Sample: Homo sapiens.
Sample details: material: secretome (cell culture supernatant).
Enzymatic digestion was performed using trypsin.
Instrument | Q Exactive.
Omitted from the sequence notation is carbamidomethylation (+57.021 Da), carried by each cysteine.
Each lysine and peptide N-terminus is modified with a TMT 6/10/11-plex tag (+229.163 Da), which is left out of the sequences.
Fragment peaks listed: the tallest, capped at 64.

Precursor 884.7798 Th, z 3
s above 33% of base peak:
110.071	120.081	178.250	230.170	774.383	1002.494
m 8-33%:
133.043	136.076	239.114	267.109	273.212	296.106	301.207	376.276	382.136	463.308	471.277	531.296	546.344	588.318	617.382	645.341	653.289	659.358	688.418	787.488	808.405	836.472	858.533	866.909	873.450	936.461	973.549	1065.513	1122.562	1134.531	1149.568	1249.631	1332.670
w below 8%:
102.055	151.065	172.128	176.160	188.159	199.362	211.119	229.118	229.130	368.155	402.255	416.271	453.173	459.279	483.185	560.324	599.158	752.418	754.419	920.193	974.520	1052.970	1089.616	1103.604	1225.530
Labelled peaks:
y1	376.28
y2	463.31
y5	752.42
b1	301.21
b2	402.26
b3	459.28
b4	588.32
b5	659.36
b6	774.38
b7	873.45
b8	1002.49
b9	1149.57
y3-CH4SO	546.34
y4-CH4SO	617.38
y5-CH4SO	688.42
y6-CH4SO	787.49
y8-CH4SO	973.55
a1	273.21
a4	560.32
TH-CO internal	211.12
VE internal	229.12
TH internal	239.11
HE internal	267.11
THE internal	368.16
HED internal	382.14
HEDA internal	453.17
THED internal	483.19
imm. E	102.06
imm. H	110.07
imm. F	120.08
whole tag	230.17
Proposed sequence: ATGEADVEFVTHEDAVAAM[+15.9949]SK
Estimated probability: 99%
Modifications: oxidation on M19
Molecular formula: C108[13C]8H184N26[15N]2O40S
Calculated monoisotopic mass: 2651.3154 Da
Intensity explained: 68%
Bonds covered: 12 of 20
Protein match: Heterogeneous nuclear ribonucleoprotein H3 (HNRNPH3, P31942)
Protein positions: 233-253
Organism: Homo sapiens
Observed mass: 2651.318 Da
Residues whose order the peaks leave open: V10-V16, A17-M19